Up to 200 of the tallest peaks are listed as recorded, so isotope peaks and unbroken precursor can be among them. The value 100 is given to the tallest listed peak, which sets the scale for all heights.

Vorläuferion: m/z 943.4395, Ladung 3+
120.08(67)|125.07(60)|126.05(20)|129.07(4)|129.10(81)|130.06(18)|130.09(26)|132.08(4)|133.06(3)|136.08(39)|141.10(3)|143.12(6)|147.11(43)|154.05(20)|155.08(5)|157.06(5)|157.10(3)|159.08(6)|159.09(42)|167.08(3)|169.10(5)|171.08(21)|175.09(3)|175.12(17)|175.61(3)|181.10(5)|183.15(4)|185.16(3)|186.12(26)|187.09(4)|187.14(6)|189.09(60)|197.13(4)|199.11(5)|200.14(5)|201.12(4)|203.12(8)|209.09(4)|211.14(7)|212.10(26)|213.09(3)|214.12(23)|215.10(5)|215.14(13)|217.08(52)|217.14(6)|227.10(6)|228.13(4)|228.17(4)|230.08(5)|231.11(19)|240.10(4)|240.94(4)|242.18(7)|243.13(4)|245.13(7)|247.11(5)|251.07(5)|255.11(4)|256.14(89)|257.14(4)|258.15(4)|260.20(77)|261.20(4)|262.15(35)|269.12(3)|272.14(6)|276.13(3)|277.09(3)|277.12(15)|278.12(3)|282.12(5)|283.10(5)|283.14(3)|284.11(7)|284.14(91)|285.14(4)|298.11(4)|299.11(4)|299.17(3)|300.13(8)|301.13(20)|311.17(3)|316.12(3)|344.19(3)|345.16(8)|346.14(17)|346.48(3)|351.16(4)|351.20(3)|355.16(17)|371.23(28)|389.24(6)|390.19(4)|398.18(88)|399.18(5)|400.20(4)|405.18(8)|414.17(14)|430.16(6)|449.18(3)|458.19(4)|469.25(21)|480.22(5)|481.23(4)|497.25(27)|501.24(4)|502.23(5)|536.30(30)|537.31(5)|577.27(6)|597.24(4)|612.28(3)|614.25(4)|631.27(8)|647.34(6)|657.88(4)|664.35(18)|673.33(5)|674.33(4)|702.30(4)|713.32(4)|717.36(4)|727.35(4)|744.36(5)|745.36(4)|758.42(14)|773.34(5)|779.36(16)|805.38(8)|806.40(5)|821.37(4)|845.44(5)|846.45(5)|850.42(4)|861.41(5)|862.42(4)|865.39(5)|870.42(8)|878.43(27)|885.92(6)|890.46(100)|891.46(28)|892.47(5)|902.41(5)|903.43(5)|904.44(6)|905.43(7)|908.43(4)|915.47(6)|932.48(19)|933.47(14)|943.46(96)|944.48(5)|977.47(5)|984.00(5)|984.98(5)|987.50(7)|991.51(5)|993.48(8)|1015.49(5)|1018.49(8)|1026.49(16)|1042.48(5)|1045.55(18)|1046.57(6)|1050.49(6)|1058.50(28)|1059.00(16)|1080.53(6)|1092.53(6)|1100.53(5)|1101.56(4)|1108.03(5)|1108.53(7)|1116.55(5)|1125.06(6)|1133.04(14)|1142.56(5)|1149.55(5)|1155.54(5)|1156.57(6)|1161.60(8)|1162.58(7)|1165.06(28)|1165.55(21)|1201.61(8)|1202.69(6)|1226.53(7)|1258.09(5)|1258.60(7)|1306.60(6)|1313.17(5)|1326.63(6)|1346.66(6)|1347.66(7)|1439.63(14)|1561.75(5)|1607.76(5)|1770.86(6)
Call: SEPWNVM[+15.9949]VDM[+15.9949]FLWRDPEQFELK - 99%
Modifications: oxidation on M7 and oxidation on M10 | Chemical formula: C129H186N30O38S2 | Calculated monoisotopic mass: 2827.2986 Da | Precursor error: -0.7 ppm | Explained intensity: 40% | Cleavages seen: 13 of 21 | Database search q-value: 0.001 | Protein match: Small ribosomal subunit protein uS2 (RPS2, Q8IJD4) | Residues: 191-212 | Organism: Plasmodium falciparum | Stretches of unproven order: S1-E2, V8-L12, R14-D15, P16-Q18
Peak identities: 120.08 imm(F), 129.10 y1-H2O+, 130.09 y1-NH3+, 147.11 y1+, 159.09 imm(W), 189.09 a2+, 217.08 b2+, 242.18 y2-H2O+, 260.20 y2+, 261.20 y2+ M+1, 355.16 internal-PEQ, 371.23 y3-H2O+, 389.24 y3+, 398.18 internal-PWN, 399.18 internal-PWN M+1, 400.20 internal-WNV, 405.18 internal-EQF, 497.25 internal-PWNV, 502.23 internal-PEQF, 536.30 y4+, 597.24 b5-NH3+, 614.25 b5+, 631.27 internal-PEQFE, 647.34 y5-NH3+, 713.32 b6+, 744.36 internal-PEQFEL, 745.36 internal-PEQFEL M+1, 890.46 y7+, 891.46 y7+ M+1, 892.47 y7+ M+2, 984.98 y15++, 1026.49 y16-CH4SO++, 1058.50 y16++, 1059.00 y16++ M+1, 1108.03 y17++, 1108.53 y17++ M+1, 1161.60 y9+, 1165.06 y18++, 1258.09 y19++, 1258.60 y19++ M+1, 1306.60 y20++, 1347.66 y10+

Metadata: Species sampled: Plasmodium falciparum 3D7. The sample: material: infected red blood cells, mid-trophozoite stage; genotype: PTP7-GFP endogenous tag; treatment: GFP-Trap pull-down of PTP7-GFP; time: mid-trophozoite stage; medium: RPMI 1640 with human serum and AlbuMAX II, human red blood cells; extract: co-immunoprecipitation eluate (GFP-Trap). Cleavage enzyme: trypsin. Which instrument? Q Exactive HF.